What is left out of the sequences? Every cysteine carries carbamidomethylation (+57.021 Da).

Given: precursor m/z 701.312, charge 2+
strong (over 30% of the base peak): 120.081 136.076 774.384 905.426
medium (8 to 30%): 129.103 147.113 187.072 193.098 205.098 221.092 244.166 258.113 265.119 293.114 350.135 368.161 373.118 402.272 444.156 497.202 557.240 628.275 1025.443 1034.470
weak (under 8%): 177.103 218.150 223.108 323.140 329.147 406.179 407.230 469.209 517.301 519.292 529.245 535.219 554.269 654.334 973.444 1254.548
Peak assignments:
m/z 774.384: y7
m/z 136.076: immonium Y
m/z 120.081: immonium F
m/z 905.426: y8
m/z 293.114: internal YE
m/z 444.156: internal PCDA
m/z 368.161: b3
m/z 129.103: y1-H2O
m/z 1034.470: y9
m/z 373.118: internal PCD
m/z 350.135: internal GYE
m/z 205.098: b2
m/z 557.240: internal PCDAL
m/z 497.202: b4
m/z 221.092: internal GY
m/z 193.098: internal GY-CO
m/z 402.272: y4
m/z 187.072: internal DA
m/z 628.275: internal PCDALA
m/z 265.119: internal YE-CO
m/z 147.113: y1
m/z 218.150: y2
m/z 469.209: a4
m/z 1254.548: y11
m/z 177.103: a2
m/z 517.301: y5
Candidate peptides:
1. FGYEMPCDALAK: 99%
Mods: only the fixed ones | Elemental formula: C62H92N14O19S2 | Monoisotopic mass: 1400.6105 Da | Matched intensity: 83% | Bonds covered: 9 of 11 | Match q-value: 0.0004 | Neutral mass: 1400.609 Da | Order not fixed by the main ion series: P6-C7, A9-L10

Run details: The biological material was derived from Sordaria macrospora. Conditions of this sample: material: mycelium; medium: Sordaria Westergaard's medium with 50 nM biotin and 40 mg/L arginine; time: 4 days growth; treatment: biotin boost 10 µM, 30 min; extract: biotin affinity purification (Strep-Tactin). Digestion: trypsin. Source instrument: Q Exactive HF. Fragments with a clear isotope pattern were recalculated as singly charged ions.